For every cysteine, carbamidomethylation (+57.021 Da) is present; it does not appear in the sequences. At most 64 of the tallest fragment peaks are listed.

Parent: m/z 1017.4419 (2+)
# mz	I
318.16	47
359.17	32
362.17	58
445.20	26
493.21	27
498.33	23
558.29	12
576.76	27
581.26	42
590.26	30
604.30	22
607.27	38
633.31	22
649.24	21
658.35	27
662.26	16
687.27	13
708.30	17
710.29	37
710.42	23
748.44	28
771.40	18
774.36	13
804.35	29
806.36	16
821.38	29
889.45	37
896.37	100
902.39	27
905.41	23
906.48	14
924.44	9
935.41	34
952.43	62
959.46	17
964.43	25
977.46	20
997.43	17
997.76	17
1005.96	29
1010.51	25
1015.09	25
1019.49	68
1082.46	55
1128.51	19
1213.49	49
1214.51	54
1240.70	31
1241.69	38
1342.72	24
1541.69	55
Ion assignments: b3+ 362.17, b4+ 493.21, y5+ 581.26, b5+ 607.27, b6+ 708.30, y6+ 710.29, b7-NH3+ 804.35, b7+ 821.38, y7+ 896.37, a8+ 924.44, b8-NH3+ 935.41, b8+ 952.43, y8+ 1082.46, y9+ 1213.49, y9+ M+1 1214.51, y12+ 1541.69
Peptide: DVFMNTLMWWEDFDGK
ID confidence: firm, 99%
Modified residues: none | Calculated monoisotopic mass: 2032.8699 Da | Precursor error: -0.3 ppm | Bonds covered: 9 of 15 | Order taken from the database: D1-F3, D12-K16

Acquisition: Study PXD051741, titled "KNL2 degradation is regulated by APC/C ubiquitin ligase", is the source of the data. Species of origin: Arabidopsis thaliana. Conditions of this sample: extract: IgG bead affinity purification, in-gel tryptic digest. Protein cleavage by trypsin. The measurements were made on maXis.